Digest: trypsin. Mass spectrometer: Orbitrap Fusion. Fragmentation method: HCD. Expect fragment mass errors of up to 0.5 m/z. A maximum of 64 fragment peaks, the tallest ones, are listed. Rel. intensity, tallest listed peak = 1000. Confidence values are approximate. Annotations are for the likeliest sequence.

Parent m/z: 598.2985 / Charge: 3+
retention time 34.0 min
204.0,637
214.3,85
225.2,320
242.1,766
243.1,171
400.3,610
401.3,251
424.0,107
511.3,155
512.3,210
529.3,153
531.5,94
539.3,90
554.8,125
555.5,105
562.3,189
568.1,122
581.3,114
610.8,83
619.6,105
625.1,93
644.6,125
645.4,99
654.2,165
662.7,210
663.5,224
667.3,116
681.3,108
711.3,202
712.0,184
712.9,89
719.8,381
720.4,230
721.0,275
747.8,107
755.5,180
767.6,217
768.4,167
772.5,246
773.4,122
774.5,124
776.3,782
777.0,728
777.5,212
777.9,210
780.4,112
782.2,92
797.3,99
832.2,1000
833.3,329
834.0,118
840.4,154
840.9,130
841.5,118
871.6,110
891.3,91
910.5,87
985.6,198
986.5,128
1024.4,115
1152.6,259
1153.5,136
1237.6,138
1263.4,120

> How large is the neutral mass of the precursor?
1791.874 Da. Working: subtract the proton mass 1.00728 from the m/z, then multiply by 3.

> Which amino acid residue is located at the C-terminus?
The residue is lysine (K).

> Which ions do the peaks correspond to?
204.0: y2
214.3: a2
225.2: b2-NH3
242.1: b2
400.3: y4
511.3: b9^2 or y5-H2O
529.3: y5
539.3: b5-NH3
619.6: y11^2
662.7: y12^2
719.8: y13^2
767.6: y14-H2O^2
772.5: y7
773.4: y7 M+1
776.3: y14^2
780.4: a7
840.4: y15^2
871.6: y8
985.6: y9
986.5: y9 M+1
1237.6: y11

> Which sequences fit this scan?
1) IQLNSDHNVQDEPVGK: 0.99

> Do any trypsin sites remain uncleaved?
There are none.

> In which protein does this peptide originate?
Dicer-like protein 4 (DCL4, P84634), residues 412 to 427; number of other genes with the same peptide: 4.

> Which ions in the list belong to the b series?
b2.

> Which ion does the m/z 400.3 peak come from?
The annotation at m/z 400.3 is y4, which stands for the last 4 residues (PVGK), charge 1+.